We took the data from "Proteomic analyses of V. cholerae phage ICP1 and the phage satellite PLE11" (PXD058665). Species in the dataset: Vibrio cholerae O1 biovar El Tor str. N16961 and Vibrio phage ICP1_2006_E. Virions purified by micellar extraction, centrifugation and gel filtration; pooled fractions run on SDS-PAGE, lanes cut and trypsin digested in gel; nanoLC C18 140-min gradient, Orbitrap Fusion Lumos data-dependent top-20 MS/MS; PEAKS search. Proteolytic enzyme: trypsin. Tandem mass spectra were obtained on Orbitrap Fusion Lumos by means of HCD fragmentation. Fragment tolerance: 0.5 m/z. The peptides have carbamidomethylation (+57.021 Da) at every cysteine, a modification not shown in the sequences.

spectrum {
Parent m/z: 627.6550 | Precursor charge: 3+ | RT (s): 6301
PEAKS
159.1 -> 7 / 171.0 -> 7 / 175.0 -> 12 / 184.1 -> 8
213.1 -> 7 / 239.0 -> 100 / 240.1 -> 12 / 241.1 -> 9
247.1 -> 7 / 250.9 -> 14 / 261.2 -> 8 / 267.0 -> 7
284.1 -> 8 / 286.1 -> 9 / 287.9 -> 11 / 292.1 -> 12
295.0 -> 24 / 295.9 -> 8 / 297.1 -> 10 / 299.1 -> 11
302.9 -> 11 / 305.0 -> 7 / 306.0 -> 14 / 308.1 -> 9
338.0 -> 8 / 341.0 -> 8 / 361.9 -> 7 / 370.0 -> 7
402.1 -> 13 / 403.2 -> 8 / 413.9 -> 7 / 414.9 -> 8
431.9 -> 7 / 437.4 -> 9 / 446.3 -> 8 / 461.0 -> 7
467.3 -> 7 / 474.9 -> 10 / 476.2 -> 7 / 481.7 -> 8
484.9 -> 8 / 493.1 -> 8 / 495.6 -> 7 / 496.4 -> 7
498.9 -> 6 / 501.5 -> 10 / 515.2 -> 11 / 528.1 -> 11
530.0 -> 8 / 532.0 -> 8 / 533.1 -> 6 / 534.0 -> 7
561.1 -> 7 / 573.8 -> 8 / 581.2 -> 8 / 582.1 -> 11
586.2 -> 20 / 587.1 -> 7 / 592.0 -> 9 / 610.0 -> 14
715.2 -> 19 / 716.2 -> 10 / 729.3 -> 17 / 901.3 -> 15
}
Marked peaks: y1 +R at 175.0, y2 +Q at 302.9, y3 +V at 402.1, y4 +L at 515.2, y5 +A at 586.2, y6 +E at 715.2, b2 +QY at 292.1, b5-H2O at 561.1, y5 M+1 at 587.1
Sequence: QYGTESQTASIEALVQR 0.99
Theoretical neutral mass: 1879.9276 Da | Precursor mass error: +8.3 ppm | Intensity explained: 16% | Backbone bonds with an ion: 7 of 16 | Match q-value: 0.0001 | Source protein: Putative major head protein (ORF122, F1D1E5) | Order not shown by the fragments: Q1-Y2, G3-I11